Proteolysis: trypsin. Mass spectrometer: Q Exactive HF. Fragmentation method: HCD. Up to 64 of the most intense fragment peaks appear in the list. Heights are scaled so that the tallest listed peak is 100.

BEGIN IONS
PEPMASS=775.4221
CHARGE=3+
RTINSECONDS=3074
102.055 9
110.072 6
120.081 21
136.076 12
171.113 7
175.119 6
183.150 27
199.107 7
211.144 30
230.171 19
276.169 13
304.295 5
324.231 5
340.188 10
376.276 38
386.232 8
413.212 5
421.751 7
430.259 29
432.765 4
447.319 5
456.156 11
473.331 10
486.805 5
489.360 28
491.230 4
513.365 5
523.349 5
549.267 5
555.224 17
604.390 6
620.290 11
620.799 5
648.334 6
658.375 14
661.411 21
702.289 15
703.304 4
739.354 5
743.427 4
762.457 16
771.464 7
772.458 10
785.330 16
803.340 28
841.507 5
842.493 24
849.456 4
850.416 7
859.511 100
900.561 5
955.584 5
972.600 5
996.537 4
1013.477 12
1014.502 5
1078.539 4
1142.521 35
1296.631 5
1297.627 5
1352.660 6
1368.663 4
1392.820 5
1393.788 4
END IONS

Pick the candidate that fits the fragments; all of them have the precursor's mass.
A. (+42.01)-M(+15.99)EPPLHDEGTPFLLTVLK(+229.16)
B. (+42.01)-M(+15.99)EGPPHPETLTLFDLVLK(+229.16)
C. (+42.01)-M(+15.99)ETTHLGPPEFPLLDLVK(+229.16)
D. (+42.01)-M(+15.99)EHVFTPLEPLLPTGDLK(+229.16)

D, peptide (+42.01)-M(+15.99)EHVFTPLEPLLPTGDLK(+229.16). Match counts for b and y ions: 2 for A, 2 for B, 1 for C and 17 for D.

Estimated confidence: firm
Annotated peaks: [(102.055, "imm E"), (110.072, "imm H"), (120.081, "imm F"), (171.113, "internal-TP-CO"), (183.150, "internal-PL-CO"), (199.107, "internal-TP"), (211.144, "internal-PL"), (230.171, "intact tag"), (324.231, "internal-PLL"), (340.188, "internal-PLE"), (376.276, "y1+"), (430.259, "y6++"), (456.156, "b3+"), (486.805, "y7++"), (489.360, "y2+"), (555.224, "b4+"), (604.390, "y3+"), (620.290, "b10++"), (661.411, "y4+"), (702.289, "b5+"), (762.457, "y5+"), (785.330, "b6-H2O+"), (803.340, "b6+"), (841.507, "y6-H2O+"), (859.511, "y6+"), (972.600, "y7+"), (1013.477, "b8+"), (1142.521, "b9+"), (1352.660, "b11+")]